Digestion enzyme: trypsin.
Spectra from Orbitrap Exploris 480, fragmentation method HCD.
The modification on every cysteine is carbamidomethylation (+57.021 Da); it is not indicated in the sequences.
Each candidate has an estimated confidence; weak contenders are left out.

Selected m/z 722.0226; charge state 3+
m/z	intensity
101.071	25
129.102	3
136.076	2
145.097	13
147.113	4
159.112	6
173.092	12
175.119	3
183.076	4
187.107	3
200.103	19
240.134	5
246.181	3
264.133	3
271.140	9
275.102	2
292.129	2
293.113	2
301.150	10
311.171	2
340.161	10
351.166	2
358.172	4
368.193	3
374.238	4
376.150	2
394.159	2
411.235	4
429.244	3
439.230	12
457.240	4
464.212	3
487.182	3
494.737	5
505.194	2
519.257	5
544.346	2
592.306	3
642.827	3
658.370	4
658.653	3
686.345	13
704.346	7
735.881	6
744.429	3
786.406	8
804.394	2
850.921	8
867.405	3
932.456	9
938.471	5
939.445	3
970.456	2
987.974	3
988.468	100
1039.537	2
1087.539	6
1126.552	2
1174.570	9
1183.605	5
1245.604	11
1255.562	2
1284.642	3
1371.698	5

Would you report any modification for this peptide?
No, there is none to report.

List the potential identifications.
TAQYETVSTGSTGHAEAVQVK
Match confidence: 0.99

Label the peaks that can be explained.
- y1, 147.113
- y2, 246.181
- y3, 374.238
- y5, 544.346
- y7, 744.429
- y10, 1039.537
- y12, 1183.605
- y12 2+, 592.306
- y13, 1284.642
- y13 2+, 642.827
- y14, 1371.698
- y14 2+, 686.345
- y15 2+, 735.881
- y16 2+, 786.406
- y17 2+, 850.921
- y18 2+, 932.456
- b2, 173.092
- b3, 301.150
- b4, 464.212
- y1-H2O, 129.102
- y19-NH3 2+, 987.974
- a2, 145.097
- internal-YET-H2O, 376.150
- internal-YET, 394.159
- imm Q, 101.071
- imm Y, 136.076
Another precursor seems to contribute: AQASVPSAESNLDR, 2+, precursor 722.85. Ions: y1 175.119, b2 200.103, b3 271.140, b4 358.172, b5 457.240, y9 988.468, y10 1087.539, y11 1174.570, y12 1245.604